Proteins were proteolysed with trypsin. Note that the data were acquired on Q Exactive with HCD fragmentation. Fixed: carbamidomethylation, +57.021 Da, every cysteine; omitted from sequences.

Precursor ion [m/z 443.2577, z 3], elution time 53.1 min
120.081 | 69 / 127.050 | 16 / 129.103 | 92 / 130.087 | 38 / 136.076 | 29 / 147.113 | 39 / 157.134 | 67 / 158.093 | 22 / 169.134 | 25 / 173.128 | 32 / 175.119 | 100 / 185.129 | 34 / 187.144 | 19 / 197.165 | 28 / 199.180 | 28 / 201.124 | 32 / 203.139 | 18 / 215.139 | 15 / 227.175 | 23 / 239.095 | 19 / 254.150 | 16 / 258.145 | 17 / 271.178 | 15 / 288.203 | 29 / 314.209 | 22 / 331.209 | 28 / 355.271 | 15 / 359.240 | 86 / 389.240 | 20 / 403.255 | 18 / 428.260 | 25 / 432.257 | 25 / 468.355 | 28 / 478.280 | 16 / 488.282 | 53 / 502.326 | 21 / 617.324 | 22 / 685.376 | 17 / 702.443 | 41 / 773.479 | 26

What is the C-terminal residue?
R, arginine.

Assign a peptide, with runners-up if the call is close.
  KLLLAGDEEALR | 0.99

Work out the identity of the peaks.
175.119 -> y1, 288.203 -> y2, 359.240 -> y3, 488.282 -> y4, 617.324 -> y5, 355.271 -> b3, 468.355 -> b4, 158.093 -> y1-17, 271.178 -> y2-17, 169.134 -> b3-18^2+